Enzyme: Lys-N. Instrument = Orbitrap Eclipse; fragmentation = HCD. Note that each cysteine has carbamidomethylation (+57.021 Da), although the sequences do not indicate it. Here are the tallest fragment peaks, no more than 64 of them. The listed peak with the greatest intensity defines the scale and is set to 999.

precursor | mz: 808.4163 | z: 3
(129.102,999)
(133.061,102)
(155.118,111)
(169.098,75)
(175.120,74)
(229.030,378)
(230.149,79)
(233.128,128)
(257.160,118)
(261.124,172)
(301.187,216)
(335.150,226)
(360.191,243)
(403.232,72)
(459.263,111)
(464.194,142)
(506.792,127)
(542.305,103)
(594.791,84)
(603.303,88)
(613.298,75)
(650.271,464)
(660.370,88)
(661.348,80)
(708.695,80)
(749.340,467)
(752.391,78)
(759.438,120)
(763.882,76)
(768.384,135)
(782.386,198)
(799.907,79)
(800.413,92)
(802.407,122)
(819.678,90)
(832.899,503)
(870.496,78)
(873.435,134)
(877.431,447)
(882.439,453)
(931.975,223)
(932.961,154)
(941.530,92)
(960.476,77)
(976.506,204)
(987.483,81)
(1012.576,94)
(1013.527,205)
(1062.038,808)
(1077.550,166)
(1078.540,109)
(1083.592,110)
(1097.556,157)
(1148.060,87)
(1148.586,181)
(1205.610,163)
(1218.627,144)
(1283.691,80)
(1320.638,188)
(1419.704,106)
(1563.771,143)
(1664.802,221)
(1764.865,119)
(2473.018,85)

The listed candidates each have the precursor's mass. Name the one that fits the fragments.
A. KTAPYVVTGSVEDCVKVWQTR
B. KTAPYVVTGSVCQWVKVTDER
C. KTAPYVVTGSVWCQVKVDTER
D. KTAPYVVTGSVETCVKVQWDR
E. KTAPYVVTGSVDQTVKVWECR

The answer is KTAPYVVTGSVDQTVKVWECR, option E. b and y ions that find a matching peak: 17 for A, 17 for B, 17 for C, 17 for D and 27 for E.

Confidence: 99%
Assigned peaks: 169.098 internal AP; 175.120 y1; 230.149 b2; 233.128 internal PY-CO; 261.124 internal PY; 301.187 b3; 335.150 y2; 360.191 internal PYV; 459.263 b9++; 464.194 y3; 594.791 y9-NH3++; 603.303 y9++; 650.271 y4; 660.370 b6; 749.340 y5; 759.438 b7; 782.386 y13++; 802.407 parent-H2O+++; 832.899 y14++; 873.435 y15-H2O++; 877.431 y6; 882.439 y15++; 931.975 y16++; 976.506 y7; 1062.038 y18++; 1077.550 y8; 1097.556 y19++; 1148.060 y20++; 1205.610 y9; 1218.627 b12; 1320.638 y10; 1419.704 y11; 1563.771 y13; 1664.802 y14